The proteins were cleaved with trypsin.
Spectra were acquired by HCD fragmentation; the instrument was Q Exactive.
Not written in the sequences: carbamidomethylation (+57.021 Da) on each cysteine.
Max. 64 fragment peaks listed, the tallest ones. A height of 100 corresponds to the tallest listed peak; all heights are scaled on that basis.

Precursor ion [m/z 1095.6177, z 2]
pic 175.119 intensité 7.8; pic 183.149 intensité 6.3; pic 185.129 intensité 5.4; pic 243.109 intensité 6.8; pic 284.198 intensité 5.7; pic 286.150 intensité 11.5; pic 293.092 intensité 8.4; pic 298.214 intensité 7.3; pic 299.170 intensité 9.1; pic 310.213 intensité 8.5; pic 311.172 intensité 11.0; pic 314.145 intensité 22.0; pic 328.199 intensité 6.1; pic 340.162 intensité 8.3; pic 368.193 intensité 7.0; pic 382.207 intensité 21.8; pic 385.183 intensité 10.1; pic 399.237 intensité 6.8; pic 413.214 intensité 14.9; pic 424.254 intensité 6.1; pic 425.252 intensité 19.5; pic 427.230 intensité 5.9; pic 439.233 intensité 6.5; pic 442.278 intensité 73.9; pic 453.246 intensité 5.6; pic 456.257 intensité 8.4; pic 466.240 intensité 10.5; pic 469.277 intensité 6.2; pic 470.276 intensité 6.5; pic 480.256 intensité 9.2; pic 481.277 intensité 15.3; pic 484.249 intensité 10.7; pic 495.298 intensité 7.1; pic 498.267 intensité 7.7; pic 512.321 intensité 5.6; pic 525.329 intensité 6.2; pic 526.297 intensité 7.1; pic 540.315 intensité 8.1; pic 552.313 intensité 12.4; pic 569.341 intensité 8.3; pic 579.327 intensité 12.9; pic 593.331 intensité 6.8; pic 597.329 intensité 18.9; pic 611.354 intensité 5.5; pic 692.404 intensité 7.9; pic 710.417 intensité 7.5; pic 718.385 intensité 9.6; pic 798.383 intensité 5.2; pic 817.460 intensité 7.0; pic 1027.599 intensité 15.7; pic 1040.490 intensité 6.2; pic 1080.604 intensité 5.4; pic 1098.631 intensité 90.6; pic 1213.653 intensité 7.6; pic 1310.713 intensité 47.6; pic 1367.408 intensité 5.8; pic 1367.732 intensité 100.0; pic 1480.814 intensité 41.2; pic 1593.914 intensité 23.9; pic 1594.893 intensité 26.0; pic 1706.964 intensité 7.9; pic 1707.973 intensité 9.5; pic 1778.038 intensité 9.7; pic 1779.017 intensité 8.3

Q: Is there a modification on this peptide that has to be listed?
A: No modification to report.

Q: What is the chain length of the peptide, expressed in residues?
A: The peptide is 23 residues long.

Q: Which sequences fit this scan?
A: GGAGAVALLIGPDAPIVFEPGLR
Match probability: 0.99

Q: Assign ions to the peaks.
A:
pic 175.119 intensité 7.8 y1+; pic 183.149 intensité 6.3 ?; pic 185.129 intensité 5.4 int AL; pic 243.109 intensité 6.8 b4+; pic 284.198 intensité 5.7 int VAL; pic 286.150 intensité 11.5 a5+; pic 293.092 intensité 8.4 ?; pic 298.214 intensité 7.3 int ALL; pic 299.170 intensité 9.1 int AGAV; pic 310.213 intensité 8.5 int PIV; pic 311.172 intensité 11.0 ?; pic 314.145 intensité 22.0 b5+; pic 328.199 intensité 6.1 y3-NH3+; pic 340.162 intensité 8.3 ?; pic 368.193 intensité 7.0 ?; pic 382.207 intensité 21.8 ?; pic 385.183 intensité 10.1 ?; pic 399.237 intensité 6.8 ?; pic 413.214 intensité 14.9 b6+; pic 424.254 intensité 6.1 ?; pic 425.252 intensité 19.5 y4-NH3+; pic 427.230 intensité 5.9 ?; pic 439.233 intensité 6.5 ?; pic 442.278 intensité 73.9 y4+; pic 453.246 intensité 5.6 ?; pic 456.257 intensité 8.4 a7+; pic 466.240 intensité 10.5 b7-H2O+; pic 469.277 intensité 6.2 ?; pic 470.276 intensité 6.5 ?; pic 480.256 intensité 9.2 ?; pic 481.277 intensité 15.3 ?; pic 484.249 intensité 10.7 b7+; pic 495.298 intensité 7.1 ?; pic 498.267 intensité 7.7 ?; pic 512.321 intensité 5.6 ?; pic 525.329 intensité 6.2 ?; pic 526.297 intensité 7.1 ?; pic 540.315 intensité 8.1 ?; pic 552.313 intensité 12.4 ?; pic 569.341 intensité 8.3 a8+; pic 579.327 intensité 12.9 b8-H2O+; pic 593.331 intensité 6.8 int PDAPIV; pic 597.329 intensité 18.9 b8+; pic 611.354 intensité 5.5 ?; pic 692.404 intensité 7.9 b9-H2O+; pic 710.417 intensité 7.5 b9+; pic 718.385 intensité 9.6 y6+; pic 798.383 intensité 5.2 ?; pic 817.460 intensité 7.0 y7+; pic 1027.599 intensité 15.7 y9+; pic 1040.490 intensité 6.2 ?; pic 1080.604 intensité 5.4 y10-H2O+; pic 1098.631 intensité 90.6 y10+; pic 1213.653 intensité 7.6 y11+; pic 1310.713 intensité 47.6 y12+; pic 1367.408 intensité 5.8 ?; pic 1367.732 intensité 100.0 y13+; pic 1480.814 intensité 41.2 y14+; pic 1593.914 intensité 23.9 y15+; pic 1594.893 intensité 26.0 ?; pic 1706.964 intensité 7.9 y16+; pic 1707.973 intensité 9.5 y16+ M+1; pic 1778.038 intensité 9.7 y17+; pic 1779.017 intensité 8.3 ?

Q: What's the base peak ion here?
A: Peak m/z 1367.732 -> y13+: the last 13 residues (GPDAPIVFEPGLR), charge 1+.